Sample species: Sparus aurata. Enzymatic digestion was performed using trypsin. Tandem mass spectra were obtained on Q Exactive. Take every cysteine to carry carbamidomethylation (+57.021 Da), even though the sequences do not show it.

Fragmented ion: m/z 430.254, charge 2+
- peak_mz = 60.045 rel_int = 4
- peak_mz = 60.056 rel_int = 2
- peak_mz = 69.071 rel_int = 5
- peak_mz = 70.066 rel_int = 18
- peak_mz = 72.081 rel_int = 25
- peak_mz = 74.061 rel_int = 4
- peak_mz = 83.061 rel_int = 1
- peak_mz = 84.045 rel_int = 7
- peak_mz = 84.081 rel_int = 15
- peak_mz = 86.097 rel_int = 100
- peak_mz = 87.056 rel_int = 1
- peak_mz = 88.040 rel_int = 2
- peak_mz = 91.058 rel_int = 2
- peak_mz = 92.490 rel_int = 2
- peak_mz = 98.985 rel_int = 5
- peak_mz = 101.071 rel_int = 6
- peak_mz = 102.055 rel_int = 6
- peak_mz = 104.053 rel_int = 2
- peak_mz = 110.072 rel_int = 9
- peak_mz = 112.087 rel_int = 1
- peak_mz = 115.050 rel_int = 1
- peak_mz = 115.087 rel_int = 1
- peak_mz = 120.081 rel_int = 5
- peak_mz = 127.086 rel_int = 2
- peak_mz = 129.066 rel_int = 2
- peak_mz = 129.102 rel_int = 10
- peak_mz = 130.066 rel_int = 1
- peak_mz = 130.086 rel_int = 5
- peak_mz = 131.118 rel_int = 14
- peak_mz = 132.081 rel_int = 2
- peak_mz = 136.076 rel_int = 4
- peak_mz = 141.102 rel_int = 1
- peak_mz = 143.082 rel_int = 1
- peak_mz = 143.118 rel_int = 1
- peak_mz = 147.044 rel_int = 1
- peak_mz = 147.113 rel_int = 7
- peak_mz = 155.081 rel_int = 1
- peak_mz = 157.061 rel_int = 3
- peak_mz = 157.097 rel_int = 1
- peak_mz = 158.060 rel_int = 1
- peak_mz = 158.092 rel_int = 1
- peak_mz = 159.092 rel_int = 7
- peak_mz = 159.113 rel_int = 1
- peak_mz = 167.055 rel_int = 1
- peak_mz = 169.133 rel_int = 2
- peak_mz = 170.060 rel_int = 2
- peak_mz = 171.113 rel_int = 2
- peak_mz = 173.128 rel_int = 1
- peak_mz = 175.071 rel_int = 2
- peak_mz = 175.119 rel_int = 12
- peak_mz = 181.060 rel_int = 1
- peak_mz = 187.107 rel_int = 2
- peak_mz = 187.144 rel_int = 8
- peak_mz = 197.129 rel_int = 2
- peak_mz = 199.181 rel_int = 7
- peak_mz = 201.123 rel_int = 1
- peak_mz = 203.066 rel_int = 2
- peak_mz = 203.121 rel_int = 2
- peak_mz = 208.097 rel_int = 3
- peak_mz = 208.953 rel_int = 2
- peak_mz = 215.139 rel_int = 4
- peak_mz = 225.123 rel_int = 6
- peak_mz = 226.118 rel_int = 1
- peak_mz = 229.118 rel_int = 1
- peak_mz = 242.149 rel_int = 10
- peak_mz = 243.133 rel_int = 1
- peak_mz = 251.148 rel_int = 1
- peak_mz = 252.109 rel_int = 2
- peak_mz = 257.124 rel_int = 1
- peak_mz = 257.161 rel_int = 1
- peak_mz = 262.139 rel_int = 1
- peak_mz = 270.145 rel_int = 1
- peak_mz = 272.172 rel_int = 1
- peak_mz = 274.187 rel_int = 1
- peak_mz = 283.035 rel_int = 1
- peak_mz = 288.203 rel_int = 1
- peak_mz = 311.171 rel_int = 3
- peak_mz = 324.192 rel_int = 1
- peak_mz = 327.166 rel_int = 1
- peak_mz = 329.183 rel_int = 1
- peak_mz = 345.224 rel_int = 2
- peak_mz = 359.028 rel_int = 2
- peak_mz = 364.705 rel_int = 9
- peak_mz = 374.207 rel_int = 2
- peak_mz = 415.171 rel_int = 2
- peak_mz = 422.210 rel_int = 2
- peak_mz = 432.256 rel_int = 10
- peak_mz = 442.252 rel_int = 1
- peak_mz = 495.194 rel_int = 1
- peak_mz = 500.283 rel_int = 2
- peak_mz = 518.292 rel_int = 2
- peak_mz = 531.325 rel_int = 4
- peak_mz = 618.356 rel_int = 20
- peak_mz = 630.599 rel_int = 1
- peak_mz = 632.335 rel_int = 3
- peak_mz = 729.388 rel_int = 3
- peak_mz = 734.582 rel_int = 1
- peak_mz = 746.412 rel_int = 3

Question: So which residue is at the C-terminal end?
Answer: Arginine (R)

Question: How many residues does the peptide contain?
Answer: A total of 8 residues.

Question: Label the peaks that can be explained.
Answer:
immonium L/I 86.10
immonium V 72.08
y6 618.36
y1 175.12
b2 242.15
y4 432.26
y7-H2O²⁺ 364.71
immonium Q-NH3 84.05
b2-NH3 225.12
immonium Q 101.07
y5 531.33
immonium S 60.05
y7-NH3 729.39
y7 746.41
b3-H2O 311.17
int(AV) 171.11
int(SV) 187.11
y3 345.22
int(SV-CO) 159.11
y2-NH3 257.16
immonium R-NH3 112.09
y2 274.19
int(AV-CO) 143.12
b3 329.18
y1-NH3 158.09

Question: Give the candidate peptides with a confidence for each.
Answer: IQSVSAVR (secure)

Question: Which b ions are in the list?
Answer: b2 and b3.